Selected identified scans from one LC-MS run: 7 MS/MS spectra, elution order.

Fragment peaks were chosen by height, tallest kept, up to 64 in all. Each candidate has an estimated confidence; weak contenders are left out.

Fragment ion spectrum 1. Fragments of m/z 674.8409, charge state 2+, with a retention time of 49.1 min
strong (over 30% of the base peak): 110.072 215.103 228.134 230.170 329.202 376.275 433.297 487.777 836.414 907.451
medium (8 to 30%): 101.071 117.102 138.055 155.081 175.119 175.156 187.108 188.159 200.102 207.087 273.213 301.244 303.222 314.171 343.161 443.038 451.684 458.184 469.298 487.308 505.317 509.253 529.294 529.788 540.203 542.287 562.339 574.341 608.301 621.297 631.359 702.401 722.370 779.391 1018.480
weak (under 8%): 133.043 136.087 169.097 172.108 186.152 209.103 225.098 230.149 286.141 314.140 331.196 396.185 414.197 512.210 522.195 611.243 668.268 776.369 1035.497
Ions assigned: 376.275: y1, 433.297: y2, 562.339: y3, 722.370: y4, 779.391: y5, 836.414: y6, 907.451: y7, 215.103: b2, 314.171: b3, 1018.480: y8-NH3, 509.253: y8-H2O 2+, 187.108: a2, 343.161: int DVQ, 414.197: int DVQA, 101.071: imm(Q), 133.043: imm(C(cam)), 230.170: intact tag
Proposed sequence: VDVQAGGC[+57.0215]EGK[+229.1629], 99%
PTMs: carbamidomethylation on C8 and a TMT 6/10/11-plex tag on K11; Residues the ladder does not order: V1-D2

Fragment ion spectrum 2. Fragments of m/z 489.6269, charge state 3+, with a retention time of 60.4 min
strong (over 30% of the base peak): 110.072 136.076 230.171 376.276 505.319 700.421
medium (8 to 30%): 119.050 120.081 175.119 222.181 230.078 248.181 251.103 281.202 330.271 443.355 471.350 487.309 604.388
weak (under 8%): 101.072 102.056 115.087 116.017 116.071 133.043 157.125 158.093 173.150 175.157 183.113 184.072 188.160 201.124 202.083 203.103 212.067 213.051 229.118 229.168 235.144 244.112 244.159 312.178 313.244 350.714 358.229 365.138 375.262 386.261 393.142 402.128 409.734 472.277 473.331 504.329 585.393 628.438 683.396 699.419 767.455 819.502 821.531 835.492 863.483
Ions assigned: 376.276: y1, 505.319: y2, 604.388: y3, 767.455: y4, 471.350: b2, 585.393: b3, 700.421: b4, 350.714: b4 2+, 863.483: b5, 487.309: y2-H2O, 244.159: y2-H2O 2+, 683.396: b4-NH3, 330.271: a1, 443.355: a2, 835.492: a5, 201.124: int VE-CO, 202.083: int ND-CO, 229.118: int VE, 230.078: int ND, 393.142: int NDY, 102.056: imm(E), 136.076: imm(Y), 230.171: intact tag
Proposed sequence: K[+229.1629]INDYVEK[+229.1629], 85% or another sequence or form, 15%
PTMs: a TMT 6/10/11-plex tag on K1 and a TMT 6/10/11-plex tag on K8; Residues the ladder does not order: K1-I2

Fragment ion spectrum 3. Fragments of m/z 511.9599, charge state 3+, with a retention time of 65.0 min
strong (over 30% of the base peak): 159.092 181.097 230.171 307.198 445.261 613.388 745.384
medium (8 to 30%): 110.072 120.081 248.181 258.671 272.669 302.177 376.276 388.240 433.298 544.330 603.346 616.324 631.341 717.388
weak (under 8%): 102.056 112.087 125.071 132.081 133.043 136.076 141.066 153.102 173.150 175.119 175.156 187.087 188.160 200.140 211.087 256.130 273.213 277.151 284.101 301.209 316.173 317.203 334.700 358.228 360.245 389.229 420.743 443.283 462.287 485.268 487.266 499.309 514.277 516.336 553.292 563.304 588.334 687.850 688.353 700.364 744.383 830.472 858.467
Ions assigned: 376.276: y1, 317.203: b1, 388.240: b2, 445.261: b3, 631.341: b4, 745.384: b5, 858.467: b6, 360.245: a2, 603.346: a4, 717.388: a5, 830.472: a6, 159.092: imm(W), 230.171: intact tag
Proposed sequence: [+229.1629]-SAGWNIPMAK[+229.1629] selected as M+1, 99%
PTMs: a TMT 6/10/11-plex tag on the N-terminus and a TMT 6/10/11-plex tag on K10; Residues the ladder does not order: P7-A9

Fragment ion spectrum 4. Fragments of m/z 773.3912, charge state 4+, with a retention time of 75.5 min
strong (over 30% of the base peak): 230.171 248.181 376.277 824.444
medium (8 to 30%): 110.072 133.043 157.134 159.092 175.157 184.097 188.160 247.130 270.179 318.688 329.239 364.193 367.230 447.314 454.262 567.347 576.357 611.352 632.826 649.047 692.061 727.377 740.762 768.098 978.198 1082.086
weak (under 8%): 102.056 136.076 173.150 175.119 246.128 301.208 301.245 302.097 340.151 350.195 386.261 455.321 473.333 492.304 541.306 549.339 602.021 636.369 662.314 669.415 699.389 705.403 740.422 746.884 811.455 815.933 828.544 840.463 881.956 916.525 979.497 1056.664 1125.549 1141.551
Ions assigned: 376.277: y1, 447.314: y2, 576.357: y3, 705.403: y4, 824.444: y10 2+, 881.956: y11 2+, 1125.549: y15 2+, 367.230: b1, 454.262: b2, 567.347: b3, 727.377: b4, 364.193: b4 2+, 840.463: b5, 1141.551: b8, 815.933: y10-NH3 2+, 549.339: b3-H2O, 302.097: int N[+0.9840]GE, 669.415: int DPK[+229.1629]V, 102.056: imm(E), 110.072: imm(H), 133.043: imm(C(cam)), 159.092: imm(W), 230.171: intact tag
Proposed sequence: [+229.1629]-HSIC[+57.0215]IN[+0.9840]GEWDPK[+229.1629]VDC[+57.0215]NEEAK[+229.1629] selected as M+1, 90%
PTMs: a TMT 6/10/11-plex tag on the N-terminus, carbamidomethylation on C4, deamidation on N6, a TMT 6/10/11-plex tag on K12, carbamidomethylation on C15 and a TMT 6/10/11-plex tag on K20; Residues the ladder does not order: N6-E8, P11-N16

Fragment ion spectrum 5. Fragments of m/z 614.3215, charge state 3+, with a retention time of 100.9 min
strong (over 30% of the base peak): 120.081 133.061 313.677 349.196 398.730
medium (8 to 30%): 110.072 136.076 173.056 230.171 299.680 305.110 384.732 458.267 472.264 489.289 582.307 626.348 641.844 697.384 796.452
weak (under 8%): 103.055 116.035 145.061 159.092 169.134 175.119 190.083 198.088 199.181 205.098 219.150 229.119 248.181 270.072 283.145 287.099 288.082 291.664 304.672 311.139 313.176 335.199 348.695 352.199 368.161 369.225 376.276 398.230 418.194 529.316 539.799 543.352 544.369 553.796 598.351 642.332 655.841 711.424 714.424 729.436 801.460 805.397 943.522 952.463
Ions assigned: 133.061: y1, 190.083: y2, 305.110: y3, 418.194: y4, 489.289: b3, 626.348: b4, 313.677: b4 2+, 697.384: b5, 349.196: b5 2+, 796.452: b6, 398.730: b6 2+, 943.522: b7, 472.264: b7 2+, 553.796: b8 2+, 582.307: b9 2+, 655.841: b10 2+, 116.035: y1-NH3, 173.056: y2-NH3, 287.099: y3-H2O, 288.082: y3-NH3, 304.672: b4-H2O 2+, 598.351: a4, 205.098: int GF, 229.119: int LN[+0.9840], 283.145: int FY-CO, 311.139: int FY, 368.161: int FYG, 110.072: imm(H), 120.081: imm(F), 136.076: imm(Y), 230.171: intact tag
Proposed sequence: [+229.1629]-GTTHAVFYGFLLN[+0.9840]GN, 90%
PTMs: a TMT 6/10/11-plex tag on the N-terminus and deamidation on N13; Residues the ladder does not order: G1-T3

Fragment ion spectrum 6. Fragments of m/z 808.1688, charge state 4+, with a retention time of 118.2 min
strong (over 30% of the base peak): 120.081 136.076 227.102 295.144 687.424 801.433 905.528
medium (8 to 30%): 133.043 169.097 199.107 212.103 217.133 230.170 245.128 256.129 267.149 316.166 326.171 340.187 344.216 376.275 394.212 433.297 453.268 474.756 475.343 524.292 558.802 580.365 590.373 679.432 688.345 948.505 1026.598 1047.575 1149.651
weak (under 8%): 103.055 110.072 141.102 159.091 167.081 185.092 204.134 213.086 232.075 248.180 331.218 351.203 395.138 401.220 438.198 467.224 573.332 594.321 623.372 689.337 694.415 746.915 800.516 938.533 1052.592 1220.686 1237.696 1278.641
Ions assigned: 376.275: y1, 475.343: y2, 590.373: y3, 687.424: y4, 344.216: y4 2+, 800.516: y5, 1026.598: y7, 1237.696: y9, 746.915: y12 2+, 331.218: b1, 688.345: b4, 801.433: b5, 948.505: b6, 1047.575: b7, 1278.641: b9, 141.102: int PA-CO, 167.081: int SP-H2O, 169.097: int PA, 185.092: int SP, 199.107: int PE-CO, 212.103: int PN, 213.086: int PD, 227.102: int PE, 232.075: int C[+57.0215]A, 256.129: int PAS, 326.171: int LPD, 340.187: int PEL, 395.138: int C[+57.0215]AY, 438.198: int PNPE, 467.224: int PASPN, 120.081: imm(F), 133.043: imm(C(cam)), 136.076: imm(Y), 230.170: intact tag
Proposed sequence: [+229.1629]-TPMEIFVC[+57.0215]AYFM[+15.9949]PASPNPELPDVK[+229.1629] selected as M+2, 98%
PTMs: a TMT 6/10/11-plex tag on the N-terminus, carbamidomethylation on C8, oxidation on M12 and a TMT 6/10/11-plex tag on K24; Residues the ladder does not order: P2-E4, C8-A9, Y10-M12, P13-S15, P16-N17, P18-E19

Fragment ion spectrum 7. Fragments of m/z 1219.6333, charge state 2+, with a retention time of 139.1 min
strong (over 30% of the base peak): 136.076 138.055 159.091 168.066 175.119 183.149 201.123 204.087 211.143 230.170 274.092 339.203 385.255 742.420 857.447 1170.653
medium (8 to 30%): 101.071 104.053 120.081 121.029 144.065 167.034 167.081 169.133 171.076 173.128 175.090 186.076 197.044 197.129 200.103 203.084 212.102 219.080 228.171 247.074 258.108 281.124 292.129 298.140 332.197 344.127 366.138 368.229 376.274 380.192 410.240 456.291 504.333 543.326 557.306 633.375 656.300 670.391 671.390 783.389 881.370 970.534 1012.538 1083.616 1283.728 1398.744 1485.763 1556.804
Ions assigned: 175.119: y1, 385.255: y3, 456.291: y4, 543.326: y5, 671.390: y6, 742.420: y7, 857.447: y8, 970.534: y9, 1083.616: y10, 1170.653: y11, 1283.728: y12, 1398.744: y13, 1485.763: y14, 1556.804: y15, 368.229: y3-NH3, 633.375: y12-H2O 2+, 101.071: imm(Q), 104.053: imm(M), 136.076: imm(Y), 230.170: intact tag
Proposed sequence: [+229.1629]-YSLAM[+15.9949]AASDISLLDAQSAPLR, 90%
PTMs: a TMT 6/10/11-plex tag on the N-terminus and oxidation on M5; Residues the ladder does not order: Y1-A6, P19-L20

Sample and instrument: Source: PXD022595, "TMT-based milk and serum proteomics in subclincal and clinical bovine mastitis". Organism(s): Bos taurus. Naturally occurring bovine mastitis was studied by quantifying milk and serum proteome changes in healthy cows, cows with subclinical mastitis and cows with clinical mastitis. Samples from individual cows were TMT sixplex labelled together with a pooled internal standard and analysed by shotgun LC-MS/MS; these runs are the serum sets. BCA protein assay; 35 µg protein reduced (DTT), alkylated (IAA), acetone-precipitated, trypsin-digested; TMT sixplex labelling with pooled internal standard; DDA LC-MS/MS on Q Exactive. Conditions of this sample: material: serum. The digest was prepared with trypsin. Instrument = Q Exactive.